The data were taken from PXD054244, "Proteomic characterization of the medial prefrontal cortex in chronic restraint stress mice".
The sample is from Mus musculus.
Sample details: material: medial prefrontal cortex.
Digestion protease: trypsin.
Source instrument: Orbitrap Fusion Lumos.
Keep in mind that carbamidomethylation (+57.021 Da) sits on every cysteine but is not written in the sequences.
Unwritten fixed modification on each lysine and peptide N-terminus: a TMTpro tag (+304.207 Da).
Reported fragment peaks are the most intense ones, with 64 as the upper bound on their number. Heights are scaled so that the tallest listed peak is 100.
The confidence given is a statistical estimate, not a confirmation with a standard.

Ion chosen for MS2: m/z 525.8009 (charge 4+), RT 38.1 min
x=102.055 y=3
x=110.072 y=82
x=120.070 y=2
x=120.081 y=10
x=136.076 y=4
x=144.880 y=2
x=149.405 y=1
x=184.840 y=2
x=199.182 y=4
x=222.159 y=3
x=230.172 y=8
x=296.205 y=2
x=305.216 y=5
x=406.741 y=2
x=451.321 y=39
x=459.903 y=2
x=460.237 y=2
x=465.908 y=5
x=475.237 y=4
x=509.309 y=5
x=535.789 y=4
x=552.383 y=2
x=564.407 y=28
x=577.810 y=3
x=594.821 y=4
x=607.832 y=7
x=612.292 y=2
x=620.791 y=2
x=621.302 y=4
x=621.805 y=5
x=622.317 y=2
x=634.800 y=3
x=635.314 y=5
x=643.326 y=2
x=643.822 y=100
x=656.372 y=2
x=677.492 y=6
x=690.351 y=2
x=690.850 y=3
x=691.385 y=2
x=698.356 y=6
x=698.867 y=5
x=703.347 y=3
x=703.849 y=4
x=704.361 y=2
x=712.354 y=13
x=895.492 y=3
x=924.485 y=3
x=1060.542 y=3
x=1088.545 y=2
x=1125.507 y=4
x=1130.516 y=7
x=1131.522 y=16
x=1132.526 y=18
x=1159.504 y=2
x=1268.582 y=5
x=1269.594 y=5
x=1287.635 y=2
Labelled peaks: 451.321 is y1; 564.407 is y2; 677.492 is y3; 509.309 is b2; 656.372 is b3; 406.741 is b4 2+; 535.789 is b6 2+; 643.822 is b8 2+; 712.354 is b9 2+; 475.237 is b9 3+; 924.485 is b5-NH3; 635.314 is b8-NH3 2+; 703.347 is b9-H2O 2+; 102.055 is imm(E); 110.072 is imm(H); 120.081 is imm(F); 305.216 is whole tag; 703.849 is b9-H2O 2+ iso1
Putative peptide: GFFREETDHLIK, probability 0.99
Mods: only the fixed ones
Theoretical neutral mass: 2099.1661 Da
Precursor mass error: +4.0 ppm
Matched intensity: 66%
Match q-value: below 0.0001
Protein: Myotubularin-related protein 12 (Mtmr12, Q80TA6)
Observed mass: 2099.174 Da
Residues the ladder does not order: G1-F2, T7-D8